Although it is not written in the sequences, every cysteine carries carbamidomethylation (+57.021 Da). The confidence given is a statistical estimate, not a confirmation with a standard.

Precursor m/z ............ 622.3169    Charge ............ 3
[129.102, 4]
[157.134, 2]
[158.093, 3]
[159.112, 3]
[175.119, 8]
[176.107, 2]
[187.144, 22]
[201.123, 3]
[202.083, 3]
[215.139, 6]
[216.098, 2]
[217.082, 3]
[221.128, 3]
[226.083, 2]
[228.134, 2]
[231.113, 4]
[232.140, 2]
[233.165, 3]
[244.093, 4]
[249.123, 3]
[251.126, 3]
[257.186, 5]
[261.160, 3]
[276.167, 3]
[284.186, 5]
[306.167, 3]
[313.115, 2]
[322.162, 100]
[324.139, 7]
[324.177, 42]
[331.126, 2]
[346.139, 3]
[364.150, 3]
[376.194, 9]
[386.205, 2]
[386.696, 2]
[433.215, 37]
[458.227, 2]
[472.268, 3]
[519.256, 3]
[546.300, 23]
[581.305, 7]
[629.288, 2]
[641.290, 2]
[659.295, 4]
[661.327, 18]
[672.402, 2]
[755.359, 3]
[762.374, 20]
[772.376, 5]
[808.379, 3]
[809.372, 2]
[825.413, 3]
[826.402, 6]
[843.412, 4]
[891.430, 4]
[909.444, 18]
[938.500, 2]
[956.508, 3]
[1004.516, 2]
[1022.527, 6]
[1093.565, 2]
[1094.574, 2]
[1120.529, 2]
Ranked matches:
1. TLNESNLAIFTDIGGSGR 0.99
Modified residues: none
Precursor error: -2.0 ppm
Backbone bonds with an ion: 13 of 17
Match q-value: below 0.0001
Species: Myxococcus xanthus
Precursor neutral mass: 1863.929 Da
What each peak is:
[129.102, 4] "n/a"
[157.134, 2] "n/a"
[158.093, 3] "y1-NH3"
[159.112, 3] "n/a"
[175.119, 8] "y1"
[176.107, 2] "n/a"
[187.144, 22] "a2"
[201.123, 3] "n/a"
[202.083, 3] "internal SN"
[215.139, 6] "b2"
[216.098, 2] "internal NE-CO"
[217.082, 3] "internal ES"
[221.128, 3] "internal FT-CO"
[226.083, 2] "internal NE-H2O"
[228.134, 2] "internal LN"
[231.113, 4] "internal FT-H2O"
[232.140, 2] "y2"
[233.165, 3] "internal IF-CO"
[244.093, 4] "internal NE"
[249.123, 3] "internal FT"
[251.126, 3] "n/a"
[257.186, 5] "n/a"
[261.160, 3] "internal IF"
[276.167, 3] "n/a"
[284.186, 5] "n/a"
[306.167, 3] "n/a"
[313.115, 2] "internal NES-H2O"
[322.162, 100] "y7-H2O++"
[324.139, 7] "n/a"
[324.177, 42] "n/a"
[331.126, 2] "internal NES"
[346.139, 3] "internal FTD-H2O"
[364.150, 3] "internal FTD"
[376.194, 9] "y4"
[386.205, 2] "internal SNLA"
[386.696, 2] "n/a"
[433.215, 37] "y5"
[458.227, 2] "b4"
[472.268, 3] "n/a"
[519.256, 3] "n/a"
[546.300, 23] "y6"
[581.305, 7] "n/a"
[629.288, 2] "n/a"
[641.290, 2] "b6-H2O"
[659.295, 4] "b6"
[661.327, 18] "y7"
[672.402, 2] "n/a"
[755.359, 3] "b7-NH3"
[762.374, 20] "y8"
[772.376, 5] "b7"
[808.379, 3] "n/a"
[809.372, 2] "n/a"
[825.413, 3] "b8-H2O"
[826.402, 6] "b8-NH3"
[843.412, 4] "n/a"
[891.430, 4] "y9-H2O"
[909.444, 18] "y9"
[938.500, 2] "b9-H2O"
[956.508, 3] "b9"
[1004.516, 2] "y10-H2O"
[1022.527, 6] "y10"
[1093.565, 2] "y11"
[1094.574, 2] "y11 M+1"
[1120.529, 2] "n/a"

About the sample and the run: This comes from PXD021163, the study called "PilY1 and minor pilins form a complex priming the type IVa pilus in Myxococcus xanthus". Source species: Myxococcus xanthus DK 1622. Sample details: strain: DK1622 derivative. Enzyme used for proteolysis: trypsin. The instrument used was Q Exactive.